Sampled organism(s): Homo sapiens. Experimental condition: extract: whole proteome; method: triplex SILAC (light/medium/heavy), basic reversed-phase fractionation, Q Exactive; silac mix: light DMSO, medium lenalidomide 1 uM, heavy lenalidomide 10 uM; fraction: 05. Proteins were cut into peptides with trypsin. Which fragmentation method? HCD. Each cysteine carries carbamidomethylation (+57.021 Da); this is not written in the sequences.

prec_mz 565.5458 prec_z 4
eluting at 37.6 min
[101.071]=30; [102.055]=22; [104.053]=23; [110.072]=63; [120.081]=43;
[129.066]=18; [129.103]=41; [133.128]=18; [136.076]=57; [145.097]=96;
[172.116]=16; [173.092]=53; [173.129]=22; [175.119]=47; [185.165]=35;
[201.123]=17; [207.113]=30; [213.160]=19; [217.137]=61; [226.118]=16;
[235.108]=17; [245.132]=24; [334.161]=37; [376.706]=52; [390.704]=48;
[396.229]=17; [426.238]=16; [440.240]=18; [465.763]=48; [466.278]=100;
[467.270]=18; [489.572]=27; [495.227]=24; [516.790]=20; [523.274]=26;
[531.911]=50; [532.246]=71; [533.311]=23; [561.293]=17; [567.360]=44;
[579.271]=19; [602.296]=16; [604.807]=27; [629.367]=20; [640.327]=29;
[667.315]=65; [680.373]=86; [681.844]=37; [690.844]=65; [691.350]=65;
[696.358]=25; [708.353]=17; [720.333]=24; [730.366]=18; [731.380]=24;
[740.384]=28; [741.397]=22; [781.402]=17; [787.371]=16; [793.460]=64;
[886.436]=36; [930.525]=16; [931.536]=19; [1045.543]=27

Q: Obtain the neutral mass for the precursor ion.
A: 2258.154 Da. Working: subtract the proton mass 1.00728 from the m/z, then multiply by 4.

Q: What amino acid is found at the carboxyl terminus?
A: R, arginine.

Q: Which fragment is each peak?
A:
m/z 175.119: y1
m/z 680.373: y5
m/z 793.460: y6
m/z 930.525: y7
m/z 465.763: y7 2+
m/z 1045.543: y8
m/z 523.274: y8 2+
m/z 604.807: y9 2+
m/z 640.327: y10 2+
m/z 690.844: y11 2+
m/z 740.384: y12 2+
m/z 696.358: y17 3+
m/z 173.092: b2
m/z 667.315: b6
m/z 334.161: b6 2+
m/z 390.704: b7 2+
m/z 440.240: b8 2+
m/z 489.572: b13 3+
m/z 681.844: y11-H2O 2+
m/z 731.380: y12-H2O 2+
m/z 145.097: a2
m/z 561.293: precursor-NH3 4+
m/z 173.129: internal-VT-CO
m/z 185.165: internal-LV-CO
m/z 201.123: internal-VT
m/z 207.113: internal-AY-CO
m/z 213.160: internal-LV
m/z 235.108: internal-AY
m/z 495.227: internal-NKDH
m/z 102.055: imm(E)
m/z 110.072: imm(H)
m/z 120.081: imm(F)
m/z 136.076: imm(Y)
m/z 691.350: y11 2+ iso1

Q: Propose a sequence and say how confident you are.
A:
  TANKDHLVTAYN[+0.9840]HLFETKR, probability 0.99

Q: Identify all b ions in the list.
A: b2, b6, b7, b8 and b13.

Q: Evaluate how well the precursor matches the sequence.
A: By calculation the m/z is 565.5434, which means an error of +4.3 ppm.

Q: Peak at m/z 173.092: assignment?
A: The annotation at m/z 173.092 is b2, which stands for the first 2 residues (TA), charge 1+.